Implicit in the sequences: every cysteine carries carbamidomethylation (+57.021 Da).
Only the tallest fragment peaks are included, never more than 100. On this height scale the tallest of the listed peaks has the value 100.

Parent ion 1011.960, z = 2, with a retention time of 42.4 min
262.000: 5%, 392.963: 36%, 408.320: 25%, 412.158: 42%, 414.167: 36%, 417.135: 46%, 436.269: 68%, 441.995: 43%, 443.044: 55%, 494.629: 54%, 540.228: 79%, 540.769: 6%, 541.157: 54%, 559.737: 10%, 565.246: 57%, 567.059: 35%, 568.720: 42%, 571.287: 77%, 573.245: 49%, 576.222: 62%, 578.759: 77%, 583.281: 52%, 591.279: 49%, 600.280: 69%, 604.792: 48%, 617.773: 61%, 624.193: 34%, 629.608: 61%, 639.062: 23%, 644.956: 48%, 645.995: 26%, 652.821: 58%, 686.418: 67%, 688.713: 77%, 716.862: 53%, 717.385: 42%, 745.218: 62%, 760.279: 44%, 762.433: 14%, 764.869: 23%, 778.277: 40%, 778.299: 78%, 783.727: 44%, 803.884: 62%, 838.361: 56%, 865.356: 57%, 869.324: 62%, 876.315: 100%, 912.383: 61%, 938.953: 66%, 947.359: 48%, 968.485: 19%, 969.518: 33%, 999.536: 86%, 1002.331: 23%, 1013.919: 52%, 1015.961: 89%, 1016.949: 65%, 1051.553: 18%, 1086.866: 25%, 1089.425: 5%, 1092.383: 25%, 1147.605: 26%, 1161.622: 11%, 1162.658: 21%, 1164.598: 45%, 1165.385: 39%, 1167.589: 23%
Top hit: TM(ox)YDDYAANAEEPIIYK, probability 90%
Calculated monoisotopic mass: 2021.8928 Da
Matched intensity: 8%
From protein: Mitochondrial NADH:ubiquinone oxidoreductase 16 kDa subunit (CHLRE_08g378050v5, Q6QAY0)
Residues: 48-64
Taxon: Chlamydomonas reinhardtii
Neutral mass: 2021.905 Da
Order taken from the database: T1-Y3, D4-A7, N9-E11, E12-K17
What each peak is:
876.32  b7
947.36  b8
412.16  b3
624.19  b5-H2O
1147.61  y10
762.43  y6

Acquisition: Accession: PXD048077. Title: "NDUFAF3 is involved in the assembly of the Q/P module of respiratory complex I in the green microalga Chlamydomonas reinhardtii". organism=Chlamydomonas reinhardtii. Peptides were generated by digestion with trypsin. Data were collected on Q Exactive.